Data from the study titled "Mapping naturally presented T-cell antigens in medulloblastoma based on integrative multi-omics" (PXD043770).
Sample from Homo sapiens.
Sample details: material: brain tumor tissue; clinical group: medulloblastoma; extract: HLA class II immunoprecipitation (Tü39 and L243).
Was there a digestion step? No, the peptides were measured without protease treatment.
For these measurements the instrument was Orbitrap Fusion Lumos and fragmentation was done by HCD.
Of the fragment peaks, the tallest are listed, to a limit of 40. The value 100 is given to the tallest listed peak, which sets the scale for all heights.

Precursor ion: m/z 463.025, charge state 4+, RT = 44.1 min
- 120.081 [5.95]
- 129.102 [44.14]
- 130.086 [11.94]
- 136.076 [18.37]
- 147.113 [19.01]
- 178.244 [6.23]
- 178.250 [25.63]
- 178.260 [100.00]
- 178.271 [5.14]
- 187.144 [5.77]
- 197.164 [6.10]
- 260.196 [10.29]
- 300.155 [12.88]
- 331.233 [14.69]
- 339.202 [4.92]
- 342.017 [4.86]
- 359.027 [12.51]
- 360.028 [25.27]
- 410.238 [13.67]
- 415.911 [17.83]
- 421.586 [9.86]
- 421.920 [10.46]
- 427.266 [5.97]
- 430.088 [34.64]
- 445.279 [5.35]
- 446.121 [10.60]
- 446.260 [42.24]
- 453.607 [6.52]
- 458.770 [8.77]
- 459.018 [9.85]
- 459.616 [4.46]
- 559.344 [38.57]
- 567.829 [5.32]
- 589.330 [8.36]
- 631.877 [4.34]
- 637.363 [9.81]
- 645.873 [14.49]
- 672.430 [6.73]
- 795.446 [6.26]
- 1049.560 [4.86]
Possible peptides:
  KLNAYKTKETLLDAIK, 99%
Modifications: none
Elemental formula: C84H145N21O25
Monoisotopic mass: 1848.0720 Da
Bonds covered: 8 of 15
From protein: Collagen alpha-1(XIV) chain (COL14A1, Q05707)
Residues: 1086-1101
Organism: Homo sapiens
Stretches of unproven order: K1-A4, Y5-T7, K8-T10
Fragment matches: y1-H2O 129.102 | y1-NH3 130.086 | imm Y 136.076 | y1 147.113 | y2 260.196 | int LDA 300.155 | y3 331.233 | b3-NH3 339.202 | b7++ 410.238 | b4 427.266 | y4 446.260 | p-NH3++++ 458.770 | p-NH3++++ M+1 459.018 | y5 559.344 | b10++ 589.330 | b11-NH3++ 637.363 | b11++ 645.873 | y6 672.430 | b14++ 795.446